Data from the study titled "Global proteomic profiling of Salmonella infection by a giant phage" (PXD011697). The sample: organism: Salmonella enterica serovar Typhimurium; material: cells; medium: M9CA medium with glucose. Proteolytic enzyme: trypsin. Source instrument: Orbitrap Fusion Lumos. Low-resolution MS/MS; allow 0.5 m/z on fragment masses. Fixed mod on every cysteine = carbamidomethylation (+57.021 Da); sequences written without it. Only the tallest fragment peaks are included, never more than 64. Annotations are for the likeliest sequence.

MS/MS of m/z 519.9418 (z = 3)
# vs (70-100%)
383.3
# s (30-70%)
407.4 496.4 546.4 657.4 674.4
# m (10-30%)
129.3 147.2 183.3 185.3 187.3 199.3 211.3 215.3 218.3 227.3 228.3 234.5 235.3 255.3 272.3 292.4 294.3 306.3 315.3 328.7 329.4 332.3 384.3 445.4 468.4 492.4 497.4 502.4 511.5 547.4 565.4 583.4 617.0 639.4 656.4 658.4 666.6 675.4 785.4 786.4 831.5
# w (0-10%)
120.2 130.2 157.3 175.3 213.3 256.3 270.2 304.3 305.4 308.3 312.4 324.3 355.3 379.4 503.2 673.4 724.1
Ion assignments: b3 (383.3), y5 (546.4), b4 (496.4), y6 (674.4), y6-NH3 (657.4), b3 iso1 (384.3), y3 (332.3), y5 iso1 (547.4), y4 (445.4), y6 iso1 (675.4), b5 (583.4), b7 (785.4), y6-H2O (656.4), b4 iso1 (497.4), y1 (147.2), y2 (218.3), b5-H2O (565.4), y6-NH3 iso1 (658.4), a4 (468.4), b7 iso1 (786.4), a3 (355.3)
Suggested sequence: (+26.02)-IDQLSSDVQTLNAK
Match confidence: 0.90
Close rivals: n/a
Calculated monoisotopic mass: 1556.8046 Da | Bond coverage: 10 of 13 | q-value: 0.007 | Measured neutral mass: 1556.804 Da | Residues whose order the peaks leave open: I1-Q3, S6-D7